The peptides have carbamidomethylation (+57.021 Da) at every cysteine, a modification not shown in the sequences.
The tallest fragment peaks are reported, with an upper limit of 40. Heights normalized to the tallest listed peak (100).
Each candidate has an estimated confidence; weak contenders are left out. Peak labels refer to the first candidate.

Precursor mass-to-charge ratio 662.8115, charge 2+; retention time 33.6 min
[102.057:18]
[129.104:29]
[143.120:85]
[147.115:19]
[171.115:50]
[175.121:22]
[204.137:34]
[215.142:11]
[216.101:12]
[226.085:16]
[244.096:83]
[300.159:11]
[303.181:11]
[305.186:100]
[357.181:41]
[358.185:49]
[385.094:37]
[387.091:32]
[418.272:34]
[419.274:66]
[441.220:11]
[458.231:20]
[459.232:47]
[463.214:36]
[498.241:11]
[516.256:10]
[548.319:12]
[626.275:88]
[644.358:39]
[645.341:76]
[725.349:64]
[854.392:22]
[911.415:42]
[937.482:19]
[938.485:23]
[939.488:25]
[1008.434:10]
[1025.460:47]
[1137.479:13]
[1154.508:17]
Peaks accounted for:
175.121 → y1
303.181 → y2
463.214 → y3
626.275 → y4
725.349 → y5
854.392 → y6
911.415 → y7
1025.460 → y8
1154.508 → y9
171.115 → b2
300.159 → b3
1008.434 → y8-NH3
1137.479 → y9-NH3
143.120 → a2
357.181 → int. LEN
102.057 → Imm-E
Proposed sequence: GLENGEVYCQR [99%]
PTMs: only the fixed ones | Elemental formula: C54H85N17O20S | Calculated mass: 1323.5877 Da | Precursor mass error: +15.6 ppm | Explained intensity: 41% | Cleavages seen: 9 of 10 | Source protein: Ribosome biogenesis GTPase YqeH (yqeH, A0AAW9JXT8) | Precursor neutral mass: 1323.608 Da

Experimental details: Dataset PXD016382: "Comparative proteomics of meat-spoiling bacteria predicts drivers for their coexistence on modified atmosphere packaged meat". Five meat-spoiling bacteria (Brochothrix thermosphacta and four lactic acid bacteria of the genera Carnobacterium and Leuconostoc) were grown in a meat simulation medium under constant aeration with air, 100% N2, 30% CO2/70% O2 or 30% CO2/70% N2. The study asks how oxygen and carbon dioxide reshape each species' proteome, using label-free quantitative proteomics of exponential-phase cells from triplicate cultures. Sample details: material: bacterial cells; medium: meat simulation medium; time: exponential growth phase. Protein cleavage by trypsin. Run on Q Exactive HF-X, fragmented with HCD.